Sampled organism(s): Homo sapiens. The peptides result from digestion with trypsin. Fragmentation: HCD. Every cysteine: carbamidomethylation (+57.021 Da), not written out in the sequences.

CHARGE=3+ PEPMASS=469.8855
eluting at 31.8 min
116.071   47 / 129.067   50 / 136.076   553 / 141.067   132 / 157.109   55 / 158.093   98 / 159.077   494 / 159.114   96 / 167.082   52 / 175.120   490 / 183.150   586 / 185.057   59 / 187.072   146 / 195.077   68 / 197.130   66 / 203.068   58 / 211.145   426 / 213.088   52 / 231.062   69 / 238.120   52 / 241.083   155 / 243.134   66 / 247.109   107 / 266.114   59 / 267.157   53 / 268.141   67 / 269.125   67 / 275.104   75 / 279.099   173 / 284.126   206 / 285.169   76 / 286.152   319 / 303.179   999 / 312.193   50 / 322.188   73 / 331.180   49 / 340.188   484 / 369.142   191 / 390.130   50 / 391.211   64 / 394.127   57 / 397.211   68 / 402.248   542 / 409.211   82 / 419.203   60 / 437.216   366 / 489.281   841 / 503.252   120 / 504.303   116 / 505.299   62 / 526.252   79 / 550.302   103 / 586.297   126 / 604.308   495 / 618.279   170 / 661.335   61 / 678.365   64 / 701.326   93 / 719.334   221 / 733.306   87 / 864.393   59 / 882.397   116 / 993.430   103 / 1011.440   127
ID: DAPLEYDDSVQR - firm
Cleavages seen: 10 of 11
Protein's organism: Homo sapiens
Peak labels: 303.179 (y2), 489.281 (y4), 183.150 (int PL-CO), 136.076 (imm(Y)), 402.248 (y3), 604.308 (y5), 159.077 (a2), 175.120 (y1), 340.188 (int PLE), 211.145 (int PL), 286.152 (y2-NH3), 719.334 (y6), 284.126 (b3), 279.099 (int YD), 618.279 (int PLEYD), 187.072 (b2), 1011.440 (y8), 586.297 (y5-H2O), 503.252 (int PLEY), 882.397 (y7), 993.430 (y8-H2O), 158.093 (y1-NH3), 701.326 (y6-H2O), 733.306 (int PLEYDD), 526.252 (b5), 285.169 (y2-H2O), 231.062 (int DD), 397.211 (b4), 243.134 (int LE), 185.057 (int DS-H2O), 864.393 (y7-H2O), 266.114 (b3-H2O), 203.068 (int DS), 394.127 (int YDD), 157.109 (y1-H2O)